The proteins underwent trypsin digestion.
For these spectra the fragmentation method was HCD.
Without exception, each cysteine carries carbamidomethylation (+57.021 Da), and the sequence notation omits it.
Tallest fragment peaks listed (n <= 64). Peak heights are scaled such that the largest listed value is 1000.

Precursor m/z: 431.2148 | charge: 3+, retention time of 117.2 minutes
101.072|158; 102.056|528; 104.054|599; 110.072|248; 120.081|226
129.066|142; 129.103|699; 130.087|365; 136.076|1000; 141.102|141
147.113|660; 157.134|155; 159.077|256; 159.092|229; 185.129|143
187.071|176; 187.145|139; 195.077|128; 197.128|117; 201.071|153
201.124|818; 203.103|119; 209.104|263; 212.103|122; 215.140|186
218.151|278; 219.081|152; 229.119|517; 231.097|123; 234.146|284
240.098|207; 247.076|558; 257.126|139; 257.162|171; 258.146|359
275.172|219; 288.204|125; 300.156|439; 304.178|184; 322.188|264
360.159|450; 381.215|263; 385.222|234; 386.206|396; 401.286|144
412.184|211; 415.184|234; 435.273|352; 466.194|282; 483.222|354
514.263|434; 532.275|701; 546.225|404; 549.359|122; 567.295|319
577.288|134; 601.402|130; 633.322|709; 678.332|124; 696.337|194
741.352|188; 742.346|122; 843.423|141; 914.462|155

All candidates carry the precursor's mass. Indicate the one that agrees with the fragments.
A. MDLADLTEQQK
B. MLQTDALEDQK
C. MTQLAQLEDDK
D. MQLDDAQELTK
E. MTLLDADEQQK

Best fit: A
The b and y ions that match come to 7 for A, 2 for B, 1 for C, 1 for D and 3 for E.

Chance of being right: 99%
Matched peaks:
633.322	y5
532.275	y4
129.103	y1-H2O
147.113	y1
104.054	M immonium
247.076	b2
102.056	E immonium
360.159	b3
300.156	internal DLA
514.263	y4-H2O
546.225	b5
386.206	y3-NH3
130.087	y1-NH3
258.146	y2-NH3
385.222	y3-H2O
415.184	internal DLAD
275.172	y2
257.162	y2-H2O
101.072	Q immonium
914.462	y8-H2O
219.081	a2
843.423	y7-H2O
742.346	b7-H2O